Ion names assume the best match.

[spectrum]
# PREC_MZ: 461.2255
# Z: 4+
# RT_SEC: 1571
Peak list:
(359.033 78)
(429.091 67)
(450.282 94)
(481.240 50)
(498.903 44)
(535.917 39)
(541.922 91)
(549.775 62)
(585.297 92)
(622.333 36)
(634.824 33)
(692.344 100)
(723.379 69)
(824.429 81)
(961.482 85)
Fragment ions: 450.282 -> y3 | 481.240 -> y8(2+) | 549.775 -> y9(2+) | 585.297 -> y10(2+) | 622.333 -> y5 | 634.824 -> y11(2+) | 692.344 -> y12(2+) | 723.379 -> y6 | 824.429 -> y7 | 961.482 -> y8
Possible identities:
1. SLEEDVAHHTTGDFRK (confidence 0.99)
PTMs: none
Elemental formula: C78H120N24O28
Calculated mass: 1840.8704 Da
Mass error: +1.4 ppm
Explained intensity: 69%
Bonds covered: 9 of 15
Protein's organism: Arabidopsis thaliana
Stretches of unproven order: S1-E4, G12-D13, F14-K16

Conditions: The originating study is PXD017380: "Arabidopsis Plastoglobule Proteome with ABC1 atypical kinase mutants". The sample derives from Arabidopsis thaliana. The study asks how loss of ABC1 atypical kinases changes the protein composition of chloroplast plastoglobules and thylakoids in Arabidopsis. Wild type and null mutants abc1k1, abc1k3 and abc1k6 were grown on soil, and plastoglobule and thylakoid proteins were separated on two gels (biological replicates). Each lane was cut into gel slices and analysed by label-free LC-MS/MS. Experimental condition: strain: Col-0; time: 2.5 weeks growth; medium: soil, 16 hour photoperiod. Digestion of the proteins employed trypsin. Instrument for these spectra: Q Exactive.